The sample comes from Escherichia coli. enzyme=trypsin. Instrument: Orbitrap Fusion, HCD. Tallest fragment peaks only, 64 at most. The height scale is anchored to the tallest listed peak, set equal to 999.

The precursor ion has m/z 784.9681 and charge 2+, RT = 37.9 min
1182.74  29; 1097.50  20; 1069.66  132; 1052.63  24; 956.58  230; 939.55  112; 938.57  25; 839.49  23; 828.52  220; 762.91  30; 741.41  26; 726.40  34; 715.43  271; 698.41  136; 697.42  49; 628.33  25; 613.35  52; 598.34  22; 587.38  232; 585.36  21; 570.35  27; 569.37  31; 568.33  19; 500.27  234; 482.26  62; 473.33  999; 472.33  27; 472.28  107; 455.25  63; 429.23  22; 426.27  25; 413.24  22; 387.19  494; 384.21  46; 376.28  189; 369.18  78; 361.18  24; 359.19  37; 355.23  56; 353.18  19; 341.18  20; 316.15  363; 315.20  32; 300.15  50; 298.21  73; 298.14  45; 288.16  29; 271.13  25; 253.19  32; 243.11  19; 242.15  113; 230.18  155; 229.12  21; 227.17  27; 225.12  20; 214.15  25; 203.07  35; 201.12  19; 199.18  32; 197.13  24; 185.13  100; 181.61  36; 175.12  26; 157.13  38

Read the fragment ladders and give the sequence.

In neutral form, the 2+ precursor at m/z 784.9681 has a mass of 1567.922 Da.

The y ions, taken from the C-terminus, build up from water plus a proton (19.018):
y1 376.28: +357.26 = K(+229.16)
y2 473.33: +97.05 = P
y3 587.38: +114.05 = N
y4 715.43: +128.05 = Q
y5 828.52: +113.09 = L/I
y6 956.58: +128.06 = Q
y7 1069.66: +113.08 = L/I
y8 1182.74: +113.08 = L/I
Intact peptide (MH+) less the final y ion: 386.19 = a gap of unknown composition

b ladder, starting at 1.007 for a proton, read from the N-terminus:
b2 203.07: +202.06 = a gap that fits A + M, or D + S (order open)
b3 316.15: +113.08 = L/I
b4 387.19: +71.04 = A
b5 500.27: +113.08 = L/I
b6 613.35: +113.08 = L/I
b7 741.41: +128.06 = Q

Partial sequence: <gap 202.06>LALLQLQNPK(tmt). Any L could be I.

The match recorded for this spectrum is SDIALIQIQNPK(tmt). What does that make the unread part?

SD weighs 202.059, for the gap of 202.06.
Total: 1567.914 Da calculated, 1567.922 Da from the precursor.

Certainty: very high, 99%
Annotation: {"157.13": "int IA-CO", "185.13": "int IA", "199.18": "int LI-CO", "201.12": "int DI-CO", "203.07": "b2", "214.15": "int IQ-CO", "227.17": "int LI", "229.12": "int DI", "242.15": "int IQ", "243.11": "int QN", "288.16": "a3", "298.14": "b3-H2O", "298.21": "int IAL", "300.15": "int DIA", "316.15": "b3", "355.23": "int LIQ", "359.19": "a4", "369.18": "b4-H2O", "376.28": "y1", "387.19": "b4", "413.24": "int DIAL", "426.27": "int ALIQ", "472.28": "a5", "473.33": "y2", "482.26": "b5-H2O", "500.27": "b5", "569.37": "y3-H2O", "570.35": "y3-NH3", "585.36": "a6", "587.38": "y3", "613.35": "b6", "697.42": "y4-H2O", "698.41": "y4-NH3", "715.43": "y4", "741.41": "b7", "828.52": "y5", "939.55": "y6-NH3", "956.58": "y6", "1052.63": "y7-NH3", "1069.66": "y7", "1182.74": "y8"}